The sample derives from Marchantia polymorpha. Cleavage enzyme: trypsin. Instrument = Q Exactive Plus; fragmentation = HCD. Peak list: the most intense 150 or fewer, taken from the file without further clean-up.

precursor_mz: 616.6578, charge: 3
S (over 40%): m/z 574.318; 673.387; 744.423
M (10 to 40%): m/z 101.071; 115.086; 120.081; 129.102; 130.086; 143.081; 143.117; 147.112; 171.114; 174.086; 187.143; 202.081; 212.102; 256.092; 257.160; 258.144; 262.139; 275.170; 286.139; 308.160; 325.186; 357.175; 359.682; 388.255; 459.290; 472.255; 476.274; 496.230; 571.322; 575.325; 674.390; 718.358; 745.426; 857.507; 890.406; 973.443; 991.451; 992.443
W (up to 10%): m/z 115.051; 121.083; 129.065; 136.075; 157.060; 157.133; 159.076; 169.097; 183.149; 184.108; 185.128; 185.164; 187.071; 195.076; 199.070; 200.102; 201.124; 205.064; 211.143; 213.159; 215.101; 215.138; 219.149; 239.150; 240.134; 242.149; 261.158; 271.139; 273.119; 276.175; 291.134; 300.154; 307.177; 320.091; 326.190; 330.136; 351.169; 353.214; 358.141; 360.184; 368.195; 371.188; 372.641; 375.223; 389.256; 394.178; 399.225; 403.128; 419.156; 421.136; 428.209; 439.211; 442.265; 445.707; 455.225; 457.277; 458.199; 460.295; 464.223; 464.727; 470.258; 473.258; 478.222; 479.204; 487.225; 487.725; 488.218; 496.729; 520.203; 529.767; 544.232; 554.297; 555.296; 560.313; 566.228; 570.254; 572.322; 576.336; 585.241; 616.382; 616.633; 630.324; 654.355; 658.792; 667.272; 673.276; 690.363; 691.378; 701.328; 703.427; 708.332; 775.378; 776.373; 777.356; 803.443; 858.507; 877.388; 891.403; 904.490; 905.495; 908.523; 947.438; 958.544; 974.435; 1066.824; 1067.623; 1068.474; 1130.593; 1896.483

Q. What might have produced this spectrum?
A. NPIFVM(+15.99)GDTLAVDALQK - 99%

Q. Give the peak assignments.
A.
ion	m/z
y1	147.112
y2	275.170
y3	388.255
y4	459.290
y5	574.318
y6	673.387
y7	744.423
y8	857.507
y11	1130.593
b2	212.102
b3	325.186
b4	472.255
b5	571.322
b6	718.358
b7	775.378
b8	890.406
b9	991.451
y1-18	129.102
y1-17	130.086
y2-18	257.160
y2-17	258.144
y4-17	442.265
b2-17	195.076
b3-18	307.177
b3-17	308.160
b4-17	455.225
b5-17	554.297
b6-64	654.355
b6-17	701.328
b9-18	973.443
a2	184.108
a6	690.363
int AV-28	143.117
int LA-28	157.133
int DA-28	159.076
int AV	171.114
int PI-28	183.149
int LA	185.128
int DA	187.071
int TL-28	187.143
int M(+15.99)G	205.064
int PI	211.143
int VD	215.101
int TL	215.138
int LQ	242.149
int IF	261.158
int AVD	286.139
int DAL	300.154
int M(+15.99)GD	320.091
int AVDA	357.175
int FVM(+15.99)	394.178
int LAVD	399.225
int VM(+15.99)GD	419.156
int M(+15.99)GDT	421.136
int PIFV	457.277
Imm-Q	101.071
Imm-F	120.081
Imm-F iso1	121.083
y2 iso1	276.175
b3 iso1	326.190
y3 iso1	389.256
y4 iso1	460.295
b4 iso1	473.258
b5 iso1	572.322
y5 iso1	575.325
y6 iso1	674.390
y7 iso1	745.426
y8 iso1	858.507
b8 iso1	891.403

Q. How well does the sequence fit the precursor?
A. The expected m/z is 616.6572, making the error +0.9 ppm.

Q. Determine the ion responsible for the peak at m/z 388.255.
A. m/z 388.255 corresponds to y3, i.e. the last 3 residues (LQK), charge 1+.